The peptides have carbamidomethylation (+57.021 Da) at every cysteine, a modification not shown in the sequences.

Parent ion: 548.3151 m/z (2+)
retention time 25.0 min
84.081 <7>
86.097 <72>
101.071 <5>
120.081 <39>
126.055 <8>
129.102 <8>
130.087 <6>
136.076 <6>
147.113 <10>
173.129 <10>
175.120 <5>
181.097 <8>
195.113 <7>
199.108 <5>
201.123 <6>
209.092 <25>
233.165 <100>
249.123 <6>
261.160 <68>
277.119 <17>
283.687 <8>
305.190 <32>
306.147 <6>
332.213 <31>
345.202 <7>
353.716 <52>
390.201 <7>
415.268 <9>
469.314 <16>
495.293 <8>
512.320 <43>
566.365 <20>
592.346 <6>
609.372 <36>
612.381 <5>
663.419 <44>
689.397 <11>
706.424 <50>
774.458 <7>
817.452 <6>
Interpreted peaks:
* 84.081 = imm K-17
* 86.097 = imm L/I
* 120.081 = imm F
* 129.102 = y1-18
* 130.087 = y1-17
* 147.113 = y1
* 195.113 = internal-PP
* 233.165 = a2
* 249.123 = internal-FE-28
* 261.160 = b2
* 277.119 = internal-FE
* 305.190 = y5(2+)
* 345.202 = y6-17(2+)
* 353.716 = y6(2+)
* 390.201 = b3
* 415.268 = y3
* 495.293 = y4-17
* 512.320 = y4
* 592.346 = y5-17
* 609.372 = y5
* 689.397 = y6-17
* 706.424 = y6
* 817.452 = y7-18
Call: IFEPPPPK[+43.0058]K
Probability correct: 0.90
Precursor error: +2.9 ppm
Explained intensity: 74%
Bond coverage: 6 of 8
Neutral mass: 1094.616 Da

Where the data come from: This sample is of Homo sapiens origin. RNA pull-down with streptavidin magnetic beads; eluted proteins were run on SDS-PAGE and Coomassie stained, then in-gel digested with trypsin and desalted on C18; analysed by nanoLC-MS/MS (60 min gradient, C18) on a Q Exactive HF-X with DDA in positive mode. The sample: treatment: bait: biotinylated LINC00955 RNA probe. Proteolysis was carried out with trypsin. The fragmentation method was HCD.